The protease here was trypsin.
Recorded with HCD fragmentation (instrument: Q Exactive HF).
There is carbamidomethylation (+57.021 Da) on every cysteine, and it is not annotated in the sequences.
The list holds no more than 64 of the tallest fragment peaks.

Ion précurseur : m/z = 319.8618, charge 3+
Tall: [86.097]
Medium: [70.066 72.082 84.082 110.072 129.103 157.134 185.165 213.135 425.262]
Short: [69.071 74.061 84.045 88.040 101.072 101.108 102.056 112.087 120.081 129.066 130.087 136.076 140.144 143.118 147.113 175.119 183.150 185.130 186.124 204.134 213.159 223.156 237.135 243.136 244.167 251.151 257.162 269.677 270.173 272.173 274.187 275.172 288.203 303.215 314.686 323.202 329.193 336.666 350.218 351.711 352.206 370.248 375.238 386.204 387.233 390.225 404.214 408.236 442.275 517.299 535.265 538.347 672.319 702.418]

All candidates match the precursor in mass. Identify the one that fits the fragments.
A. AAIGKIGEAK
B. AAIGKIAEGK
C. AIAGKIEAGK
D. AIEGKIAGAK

C.

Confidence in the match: 0.99
What each peak is:
74.061	y1++
84.045	imm. E-H2O
84.082	imm. K-NH3
86.097	imm. L/I
101.108	imm. K
102.056	imm. E
129.103	y1-H2O+
130.087	y1-NH3+
147.113	y1+
157.134	a2+
185.130	b2+
186.124	y2-H2O+
204.134	y2+
257.162	y3-H2O+
275.172	y3+
314.686	y6-NH3++
323.202	y6++
351.711	y7++
370.248	internal-IAGK
386.204	y4-H2O+
387.233	y8++
404.214	y4+
517.299	y5+
702.418	y7+